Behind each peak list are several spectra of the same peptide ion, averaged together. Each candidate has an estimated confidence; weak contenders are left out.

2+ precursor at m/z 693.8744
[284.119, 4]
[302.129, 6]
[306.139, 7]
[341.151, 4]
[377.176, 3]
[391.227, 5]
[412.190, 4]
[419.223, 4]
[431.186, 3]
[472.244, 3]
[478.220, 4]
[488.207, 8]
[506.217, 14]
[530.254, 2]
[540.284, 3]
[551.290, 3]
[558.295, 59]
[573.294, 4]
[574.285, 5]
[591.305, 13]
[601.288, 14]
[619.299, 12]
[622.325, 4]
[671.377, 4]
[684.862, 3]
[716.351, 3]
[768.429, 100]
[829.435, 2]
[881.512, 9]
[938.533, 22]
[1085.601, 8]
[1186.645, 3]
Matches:
1) AETFGIPIPGWAK (99%)
Modifications: none
Calculated monoisotopic mass: 1385.7343 Da
Order not shown by the fragments: A1-E2, P9-K13
Peak identities:
[284.119, 4] "b3-H2O"
[302.129, 6] "b3"
[306.139, 7] "TFG internal"
[341.151, 4] "PGW internal"
[377.176, 3] "unassigned"
[391.227, 5] "unassigned"
[412.190, 4] "PGWA internal"
[419.223, 4] "TFGI internal"
[431.186, 3] "b4-H2O"
[472.244, 3] "unassigned"
[478.220, 4] "a5"
[488.207, 8] "b5-H2O"
[506.217, 14] "b5"
[530.254, 2] "unassigned"
[540.284, 3] "unassigned"
[551.290, 3] "PIPGW internal"
[558.295, 59] "y5"
[573.294, 4] "unassigned"
[574.285, 5] "unassigned"
[591.305, 13] "a6"
[601.288, 14] "b6-H2O"
[619.299, 12] "b6"
[622.325, 4] "PIPGWA internal"
[671.377, 4] "y6"
[684.862, 3] "precursor-H2O++"
[716.351, 3] "b7"
[768.429, 100] "y7"
[829.435, 2] "b8"
[881.512, 9] "y8"
[938.533, 22] "y9"
[1085.601, 8] "y10"
[1186.645, 3] "y11"

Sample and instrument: Derived from Zea mays. Peptide fragmentation: CID.